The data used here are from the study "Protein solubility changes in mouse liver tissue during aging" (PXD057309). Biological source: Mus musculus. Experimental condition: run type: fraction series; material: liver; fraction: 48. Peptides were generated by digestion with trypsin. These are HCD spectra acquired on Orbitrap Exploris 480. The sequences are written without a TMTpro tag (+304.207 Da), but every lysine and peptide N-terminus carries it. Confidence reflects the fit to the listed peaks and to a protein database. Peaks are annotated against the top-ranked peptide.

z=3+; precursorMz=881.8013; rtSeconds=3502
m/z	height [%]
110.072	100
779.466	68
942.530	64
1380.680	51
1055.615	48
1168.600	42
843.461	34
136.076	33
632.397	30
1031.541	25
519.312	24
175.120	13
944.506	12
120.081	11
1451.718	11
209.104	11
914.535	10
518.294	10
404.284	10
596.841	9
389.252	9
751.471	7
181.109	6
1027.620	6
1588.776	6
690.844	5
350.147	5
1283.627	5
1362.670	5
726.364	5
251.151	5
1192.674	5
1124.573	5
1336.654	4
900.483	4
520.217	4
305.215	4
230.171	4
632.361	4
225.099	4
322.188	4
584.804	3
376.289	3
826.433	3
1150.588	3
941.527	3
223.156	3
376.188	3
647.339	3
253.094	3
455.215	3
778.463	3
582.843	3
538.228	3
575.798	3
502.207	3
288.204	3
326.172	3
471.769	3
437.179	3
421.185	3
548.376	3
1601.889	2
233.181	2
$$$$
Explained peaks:
mz,ion
175.120,y1 +R
288.204,y2 +L
389.252,y3 +T
518.294,y4 +E
647.339,y5 +E
843.461,y7 +PV
944.506,y8 +T
1031.541,y9 +S
1168.600,y10 +H
584.804,y10++
1283.627,y11 +D
1380.680,y12 +P
690.844,y12++
1451.718,y13 +A
726.364,y13++
1588.776,y14 +H
404.284,b1 +V
519.312,b2 +D
632.397,b3 +L
779.466,b4 +F
942.530,b5 +Y
1055.615,b6 +L
1192.674,b7 +H
596.841,b7++
632.361,b8++ +A
826.433,y7-NH3
1150.588,y10-H2O
575.798,y10-H2O++
1362.670,y12-H2O
376.289,a1
751.471,a4
914.535,a5
1027.620,a6
181.109,HA-CO internal
209.104,HA internal
223.156,LH-CO internal
225.099,HS internal
251.151,LH internal
253.094,DH internal
322.188,LHA internal
326.172,PVE internal
350.147,PDH internal
376.188,DLF internal
421.185,HAPD internal
437.179,PDHS internal
455.215,PVEE internal
538.228,PDHST internal
110.072,imm(H)
120.081,imm(F)
136.076,imm(Y)
305.215,whole tag
Putative peptide: VDLFYLHAPDHSTPVEETLR
ID confidence: 0.99
Mods: only the fixed ones
Elemental formula: C114[13C]7H184N28[15N]2O36
Bond coverage: 18 of 19
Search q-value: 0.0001
Protein match: Aflatoxin B1 aldehyde reductase member 2 (Akr7a2, Q8CG76)